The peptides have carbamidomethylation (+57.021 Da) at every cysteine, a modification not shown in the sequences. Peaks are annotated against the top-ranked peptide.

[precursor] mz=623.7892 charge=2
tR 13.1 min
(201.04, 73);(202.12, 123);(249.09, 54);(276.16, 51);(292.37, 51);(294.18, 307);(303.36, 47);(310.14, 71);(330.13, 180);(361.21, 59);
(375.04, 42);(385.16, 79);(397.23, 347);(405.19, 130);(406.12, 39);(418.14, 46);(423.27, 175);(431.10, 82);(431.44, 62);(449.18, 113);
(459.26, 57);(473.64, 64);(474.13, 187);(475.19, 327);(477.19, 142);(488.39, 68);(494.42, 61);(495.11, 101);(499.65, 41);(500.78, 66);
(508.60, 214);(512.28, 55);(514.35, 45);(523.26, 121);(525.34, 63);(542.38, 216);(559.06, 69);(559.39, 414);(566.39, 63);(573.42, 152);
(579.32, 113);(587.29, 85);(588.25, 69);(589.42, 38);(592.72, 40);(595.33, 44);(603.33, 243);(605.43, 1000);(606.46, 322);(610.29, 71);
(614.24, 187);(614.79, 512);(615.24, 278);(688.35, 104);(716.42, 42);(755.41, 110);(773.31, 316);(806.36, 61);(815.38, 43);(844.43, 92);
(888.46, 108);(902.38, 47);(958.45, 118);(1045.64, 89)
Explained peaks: 614.79 [precursor-H2O^2+]; 475.19 [y(5)]; 773.31 [y(8)]; 603.33 [y(6)]; 474.13 [b(5)]; 202.12 [b(2)]; 523.26 [y(11)^2+]; 958.45 [y(10)]; 755.41 [y(8)-H2O or b(8)-NH3]; 844.43 [y(9)]; 1045.64 [y(11)]; 385.16 [b(4)-H2O]; 361.21 [y(3)]; 418.14 [y(4)]; 375.04 [a(4)]; 716.42 [y(7)]
Proposed sequence: NSSNAGLQGGGER (confident, 99%)
Calculated mass: 1245.5698 Da
Explained intensity: 29%
Cleavages seen: 9 of 12
From protein: Uncharacterized protein (AB1Y20_005116, A0AB34J3Q2)
Residues: 199-211

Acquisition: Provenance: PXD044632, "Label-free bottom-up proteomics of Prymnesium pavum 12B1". The analysed material came from Prymnesium parvum. Conditions of this sample: strain: 12B1; material: lyophilized cell pellet; extract: tryptic peptides (urea/SDS lysate). Proteolytic enzyme: trypsin. Mass spectrometer: Orbitrap Fusion. Fragmentation method: CID. The fragment scans are low resolution (about ±0.5 m/z).